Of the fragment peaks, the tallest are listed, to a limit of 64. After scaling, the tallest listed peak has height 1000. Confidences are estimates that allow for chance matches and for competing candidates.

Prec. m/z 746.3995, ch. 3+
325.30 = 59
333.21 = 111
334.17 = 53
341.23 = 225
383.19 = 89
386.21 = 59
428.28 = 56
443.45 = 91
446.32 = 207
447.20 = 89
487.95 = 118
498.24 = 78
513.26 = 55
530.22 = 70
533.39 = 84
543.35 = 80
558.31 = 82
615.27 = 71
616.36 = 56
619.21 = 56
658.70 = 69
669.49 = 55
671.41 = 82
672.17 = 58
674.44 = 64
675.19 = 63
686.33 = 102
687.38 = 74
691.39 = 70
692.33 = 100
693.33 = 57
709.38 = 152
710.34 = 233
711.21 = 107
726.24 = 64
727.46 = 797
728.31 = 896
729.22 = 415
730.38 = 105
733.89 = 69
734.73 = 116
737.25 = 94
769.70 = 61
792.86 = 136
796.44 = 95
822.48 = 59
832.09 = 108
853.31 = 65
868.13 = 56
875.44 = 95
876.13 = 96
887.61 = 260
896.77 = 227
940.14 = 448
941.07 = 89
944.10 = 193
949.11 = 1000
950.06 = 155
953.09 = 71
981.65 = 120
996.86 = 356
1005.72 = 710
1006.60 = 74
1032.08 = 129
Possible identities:
* NLIFSPESISTALAM(+15.99)LSLGTR (prob. 99%)
PTMs: oxidation on M15
Calculated mass: 2236.1773 Da
Bond coverage: 10 of 20
Marked peaks: y18(2+) 949.11 | y19(2+) 1005.72 | y18-H2O(2+) 940.14 | b17-H2O(2+) 887.61 | b17(2+) 896.77 | b3 341.23 | y4 446.32 | b18-H2O(2+) 944.10 | b20(2+) 1032.08 | b19(2+) 981.65 | y3 333.21 | y16(2+) 832.09 | b15(2+) 796.44 | y17(2+) 875.44 | y5 533.39 | b5-NH3 558.31 | b18(2+) 953.09 | y4-H2O 428.28

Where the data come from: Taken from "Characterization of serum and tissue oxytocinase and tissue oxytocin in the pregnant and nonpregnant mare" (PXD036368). The biological material was derived from Equus caballus. The proteins had been digested by trypsin. Instrument for these spectra: Orbitrap Fusion. Fragment tolerance: 0.5 m/z.